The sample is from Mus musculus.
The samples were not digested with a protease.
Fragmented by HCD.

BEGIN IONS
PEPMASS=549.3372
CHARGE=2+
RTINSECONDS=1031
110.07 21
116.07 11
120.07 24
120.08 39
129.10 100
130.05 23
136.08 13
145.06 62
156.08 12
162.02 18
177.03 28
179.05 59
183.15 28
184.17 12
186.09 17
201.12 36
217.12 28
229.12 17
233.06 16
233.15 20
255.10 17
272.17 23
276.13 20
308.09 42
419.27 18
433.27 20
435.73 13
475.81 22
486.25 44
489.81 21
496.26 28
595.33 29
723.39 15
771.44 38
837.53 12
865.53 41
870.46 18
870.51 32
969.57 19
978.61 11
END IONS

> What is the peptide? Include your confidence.
KVVPRDAVIT
Confidence: near certain
Other candidates: n/a

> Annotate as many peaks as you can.
* 120.07 = y1
* 233.15 = y2
* 433.27 = b8(2+)
* 489.81 = b9(2+)
* 771.44 = y7
* 837.53 = a8
* 865.53 = b8
* 870.51 = y8
* 969.57 = y9
* 978.61 = b9

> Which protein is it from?
Cytochrome P450 3A11 (Cyp3a11, Q64459), residues 493 to 502 (shared; other genes: 2).

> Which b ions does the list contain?
b8 and b9.

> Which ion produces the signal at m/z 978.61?
m/z 978.61 is labelled b9, which refers to the first 9 residues (KVVPRDAVI), charge 1+.